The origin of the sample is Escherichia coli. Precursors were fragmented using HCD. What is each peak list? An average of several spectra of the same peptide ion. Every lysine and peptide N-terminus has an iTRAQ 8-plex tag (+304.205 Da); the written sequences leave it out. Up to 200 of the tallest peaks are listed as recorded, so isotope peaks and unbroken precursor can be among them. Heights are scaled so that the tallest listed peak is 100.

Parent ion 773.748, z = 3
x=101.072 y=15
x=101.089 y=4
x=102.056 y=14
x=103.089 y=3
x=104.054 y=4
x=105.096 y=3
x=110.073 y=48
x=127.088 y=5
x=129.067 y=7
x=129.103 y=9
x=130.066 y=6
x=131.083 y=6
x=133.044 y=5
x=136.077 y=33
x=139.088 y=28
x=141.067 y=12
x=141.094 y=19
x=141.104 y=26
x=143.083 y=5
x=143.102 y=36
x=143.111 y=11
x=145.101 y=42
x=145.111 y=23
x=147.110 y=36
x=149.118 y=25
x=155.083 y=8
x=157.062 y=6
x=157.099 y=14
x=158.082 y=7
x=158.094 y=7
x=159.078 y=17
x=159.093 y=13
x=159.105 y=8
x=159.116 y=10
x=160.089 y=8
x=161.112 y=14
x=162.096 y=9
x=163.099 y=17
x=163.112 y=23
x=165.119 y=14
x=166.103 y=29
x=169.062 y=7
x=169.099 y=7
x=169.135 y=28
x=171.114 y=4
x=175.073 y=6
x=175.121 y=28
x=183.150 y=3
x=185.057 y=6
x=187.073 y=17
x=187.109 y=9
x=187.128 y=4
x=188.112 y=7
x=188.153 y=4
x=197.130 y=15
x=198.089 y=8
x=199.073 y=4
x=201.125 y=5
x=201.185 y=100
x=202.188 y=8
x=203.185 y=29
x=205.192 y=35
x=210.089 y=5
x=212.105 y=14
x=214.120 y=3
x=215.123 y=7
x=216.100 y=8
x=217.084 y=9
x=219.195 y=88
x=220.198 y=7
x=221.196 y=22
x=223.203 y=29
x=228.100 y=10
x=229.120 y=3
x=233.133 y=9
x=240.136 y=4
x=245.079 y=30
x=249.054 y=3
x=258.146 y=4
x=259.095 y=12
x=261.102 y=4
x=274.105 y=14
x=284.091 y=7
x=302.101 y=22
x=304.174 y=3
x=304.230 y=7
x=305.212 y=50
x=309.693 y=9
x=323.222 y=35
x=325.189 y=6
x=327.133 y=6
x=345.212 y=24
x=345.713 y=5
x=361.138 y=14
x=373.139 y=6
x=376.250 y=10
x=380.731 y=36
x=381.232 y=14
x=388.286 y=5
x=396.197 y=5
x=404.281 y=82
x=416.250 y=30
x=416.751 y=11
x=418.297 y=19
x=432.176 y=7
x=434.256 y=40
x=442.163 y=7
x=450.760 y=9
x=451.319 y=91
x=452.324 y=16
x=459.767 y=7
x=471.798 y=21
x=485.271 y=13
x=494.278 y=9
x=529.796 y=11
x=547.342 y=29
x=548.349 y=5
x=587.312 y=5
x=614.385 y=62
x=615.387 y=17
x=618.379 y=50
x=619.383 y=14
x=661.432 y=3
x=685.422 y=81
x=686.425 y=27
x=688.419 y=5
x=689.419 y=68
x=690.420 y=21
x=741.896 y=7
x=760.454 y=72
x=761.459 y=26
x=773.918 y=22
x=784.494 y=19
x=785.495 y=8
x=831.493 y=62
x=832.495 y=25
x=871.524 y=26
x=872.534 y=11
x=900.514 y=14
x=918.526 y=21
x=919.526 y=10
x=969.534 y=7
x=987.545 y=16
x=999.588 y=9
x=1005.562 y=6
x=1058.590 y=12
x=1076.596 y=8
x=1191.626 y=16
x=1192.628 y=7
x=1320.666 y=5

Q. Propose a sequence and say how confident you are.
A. ELAAAASSADEGASVAYK, probability 99%

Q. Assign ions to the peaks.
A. {"102.056": "immonium E", "136.077": "immonium Y", "198.089": "int. GAS-18", "214.120": "int. AAA", "216.100": "int. GAS", "240.136": "int. ASV-18", "258.146": "int. ASV", "274.105": "int. SAD", "284.091": "int. DEG-18", "302.101": "int. DEG", "305.212": "whole tag", "361.138": "int. SSAD", "373.139": "int. ADEG", "434.256": "b1", "451.319": "y1", "452.324": "y1 isotope", "547.342": "b2", "548.349": "b2 isotope", "614.385": "y2", "615.387": "y2 isotope", "618.379": "b3", "619.383": "b3 isotope", "661.432": "a4", "685.422": "y3", "686.425": "y3 isotope", "689.419": "b4", "690.420": "b4 isotope", "760.454": "b5", "761.459": "b5 isotope", "784.494": "y4", "785.495": "y4 isotope", "831.493": "b6", "832.495": "b6 isotope", "871.524": "y5", "872.534": "y5 isotope", "900.514": "b7-18", "918.526": "b7", "919.526": "b7 isotope", "987.545": "b8-18", "999.588": "y7", "1005.562": "b8", "1058.590": "b9-18", "1076.596": "b9", "1191.626": "b10", "1192.628": "b10 isotope", "1320.666": "b11"}

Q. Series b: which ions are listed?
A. b1, b2, b3, b4, b5, b6, b7, b8, b9, b10 and b11.